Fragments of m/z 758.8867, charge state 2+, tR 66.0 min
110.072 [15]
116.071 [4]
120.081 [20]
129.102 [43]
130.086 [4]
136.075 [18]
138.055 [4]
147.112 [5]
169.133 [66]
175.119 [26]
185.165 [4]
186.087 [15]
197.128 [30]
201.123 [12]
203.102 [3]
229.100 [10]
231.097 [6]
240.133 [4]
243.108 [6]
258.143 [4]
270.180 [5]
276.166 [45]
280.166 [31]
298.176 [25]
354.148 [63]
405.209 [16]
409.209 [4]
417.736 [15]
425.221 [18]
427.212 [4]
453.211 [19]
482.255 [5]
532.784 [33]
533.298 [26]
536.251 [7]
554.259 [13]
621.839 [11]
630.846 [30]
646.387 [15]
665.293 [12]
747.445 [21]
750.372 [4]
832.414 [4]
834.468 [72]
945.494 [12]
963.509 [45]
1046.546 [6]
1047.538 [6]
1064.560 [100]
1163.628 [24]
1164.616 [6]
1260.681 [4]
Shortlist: {"C[+39.9949]LPVTESTLKETR": "75%"}
Measured neutral mass: 1515.759 Da
Peaks accounted for: PV-28 internal = 169.13; y1 = 175.12; PV internal = 197.13; VT internal = 201.12; TE-28 internal = 203.10; a2 = 229.10; TE internal = 231.10; KE-18 internal = 240.13; KE internal = 258.14; y2 = 276.17; PVT-18 internal = 280.17; PVT internal = 298.18; b3 = 354.15; y3 = 405.21; y7^2 = 417.74; a4 = 425.22; b4 = 453.21; y8^2 = 482.26; y9^2 = 532.78; y4 = 533.30; b5-18 = 536.25; b5 = 554.26; y11-18^2 = 621.84; y11^2 = 630.85; y5 = 646.39; b6-18 = 665.29; y6 = 747.45; precursor-17^2 = 750.37; y7 = 834.47; y8-18 = 945.49; y8 = 963.51; y9-18 = 1046.55; y9-17 = 1047.54; y9 = 1064.56; y10 = 1163.63; y11 = 1260.68

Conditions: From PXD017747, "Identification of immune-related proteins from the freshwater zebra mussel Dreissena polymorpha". Biological source: Dreissena polymorpha. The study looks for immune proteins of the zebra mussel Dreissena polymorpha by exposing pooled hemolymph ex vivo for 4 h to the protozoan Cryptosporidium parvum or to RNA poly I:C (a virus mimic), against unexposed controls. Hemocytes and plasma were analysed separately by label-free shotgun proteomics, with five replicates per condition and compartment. Digestion was done with trypsin. Instrument | Q Exactive HF.